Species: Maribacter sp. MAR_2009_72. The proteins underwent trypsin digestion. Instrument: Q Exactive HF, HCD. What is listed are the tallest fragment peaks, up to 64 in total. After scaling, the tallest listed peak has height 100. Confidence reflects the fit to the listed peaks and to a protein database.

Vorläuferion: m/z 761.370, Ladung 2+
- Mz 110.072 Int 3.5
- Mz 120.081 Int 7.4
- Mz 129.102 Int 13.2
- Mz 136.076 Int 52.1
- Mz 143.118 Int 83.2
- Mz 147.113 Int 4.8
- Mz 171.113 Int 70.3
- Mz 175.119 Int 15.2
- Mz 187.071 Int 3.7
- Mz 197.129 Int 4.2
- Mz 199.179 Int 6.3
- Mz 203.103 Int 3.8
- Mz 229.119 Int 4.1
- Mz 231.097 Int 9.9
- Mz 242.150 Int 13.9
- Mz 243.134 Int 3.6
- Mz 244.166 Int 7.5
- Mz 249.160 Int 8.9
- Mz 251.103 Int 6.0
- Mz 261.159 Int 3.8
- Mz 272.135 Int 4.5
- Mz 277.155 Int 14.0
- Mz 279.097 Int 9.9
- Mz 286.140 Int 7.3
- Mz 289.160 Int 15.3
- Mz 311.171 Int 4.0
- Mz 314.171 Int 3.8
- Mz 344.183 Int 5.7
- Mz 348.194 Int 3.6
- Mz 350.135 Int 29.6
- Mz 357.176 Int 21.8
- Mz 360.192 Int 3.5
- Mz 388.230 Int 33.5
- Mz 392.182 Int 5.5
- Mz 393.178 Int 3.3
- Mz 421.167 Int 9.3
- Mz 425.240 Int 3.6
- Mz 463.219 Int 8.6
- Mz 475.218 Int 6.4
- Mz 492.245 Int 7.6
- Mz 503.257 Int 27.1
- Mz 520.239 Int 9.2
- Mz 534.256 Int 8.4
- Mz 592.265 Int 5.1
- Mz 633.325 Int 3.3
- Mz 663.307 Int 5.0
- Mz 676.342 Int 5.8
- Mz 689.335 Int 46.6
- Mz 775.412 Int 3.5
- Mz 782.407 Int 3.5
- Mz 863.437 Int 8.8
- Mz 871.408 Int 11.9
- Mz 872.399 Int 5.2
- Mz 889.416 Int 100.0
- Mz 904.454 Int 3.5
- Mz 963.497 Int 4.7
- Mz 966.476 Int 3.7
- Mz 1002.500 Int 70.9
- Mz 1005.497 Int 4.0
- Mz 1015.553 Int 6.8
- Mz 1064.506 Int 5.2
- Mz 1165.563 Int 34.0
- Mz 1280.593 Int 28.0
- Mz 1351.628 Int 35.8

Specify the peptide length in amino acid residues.
Length: 13 residues.

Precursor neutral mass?
The calculation (m/z − 1.00728) × 2 returns 1520.725 Da.

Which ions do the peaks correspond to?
[(175.119, "y1"), (289.160, "y2"), (388.230, "y3"), (503.257, "y4"), (689.335, "y5"), (889.416, "y7"), (1002.500, "y8"), (1165.563, "y9"), (1280.593, "y10"), (1351.628, "y11"), (171.113, "b2"), (242.150, "b3"), (357.176, "b4"), (520.239, "b5"), (633.325, "b6"), (272.135, "y2-NH3"), (871.408, "y7-H2O"), (143.118, "a2"), (492.245, "a5"), (187.071, "int AD"), (243.134, "int LE"), (249.160, "int YL-CO"), (251.103, "int DY-CO"), (277.155, "int YL"), (279.097, "int DY"), (286.140, "int VAD"), (314.171, "int LEA"), (350.135, "int ADY"), (392.182, "int DYL"), (463.219, "int ADYL"), (136.076, "Y immonium")]

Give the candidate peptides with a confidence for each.
  AVADYLEAWDVNR (very high, 99%)

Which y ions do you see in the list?
y1, y2, y3, y4, y5, y7, y8, y9, y10 and y11.

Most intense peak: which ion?
Ion: y7. m/z: 889.416. Corresponds to the last 7 residues (EAWDVNR), charge 1+.

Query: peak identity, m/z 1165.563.
Peak at m/z 1165.563, assigned y9: the last 9 residues (YLEAWDVNR), charge 1+.

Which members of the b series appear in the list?
b2, b3, b4, b5 and b6.